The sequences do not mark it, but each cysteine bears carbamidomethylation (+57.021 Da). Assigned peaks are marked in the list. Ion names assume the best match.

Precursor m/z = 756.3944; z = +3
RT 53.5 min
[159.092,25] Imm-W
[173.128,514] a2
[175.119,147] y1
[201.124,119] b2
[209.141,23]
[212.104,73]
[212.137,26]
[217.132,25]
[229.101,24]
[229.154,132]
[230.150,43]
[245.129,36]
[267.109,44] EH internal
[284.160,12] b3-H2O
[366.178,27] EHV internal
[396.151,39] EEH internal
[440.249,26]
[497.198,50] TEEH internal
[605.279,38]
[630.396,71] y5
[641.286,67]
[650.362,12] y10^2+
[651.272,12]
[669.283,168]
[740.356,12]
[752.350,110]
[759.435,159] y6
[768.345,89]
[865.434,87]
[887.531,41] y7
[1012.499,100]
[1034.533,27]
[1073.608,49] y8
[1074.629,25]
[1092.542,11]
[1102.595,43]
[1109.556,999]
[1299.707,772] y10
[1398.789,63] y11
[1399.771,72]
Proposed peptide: TVTATEEHVPEWKEQITIR - 90%
Mods: none | Calculated monoisotopic mass: 2266.1594 Da | Matched intensity: 49% | Source protein: Probable metal-nicotianamine transporter YSL6 (YSL6, Q6R3K6) | Residues: 23-41 | Species: Arabidopsis thaliana | Observed mass: 2266.161 Da | Residues the ladder does not order: T1-V2, T3-H8, P10-E11, Q15-I18

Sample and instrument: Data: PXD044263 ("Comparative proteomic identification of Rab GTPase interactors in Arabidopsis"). Organism: Arabidopsis thaliana. Sample conditions: strain: Col-0; material: roots; treatment: naphthyl acetic acid; dose: 5 µM; time: 3 days after treatment (17 days growth); medium: 0.3x Murashige and Skoog, 1% sucrose, liquid; extract: anti-GFP co-immunoprecipitation of crosslinked microsomes. Proteins were subjected to digestion with trypsin. Which instrument? Q Exactive.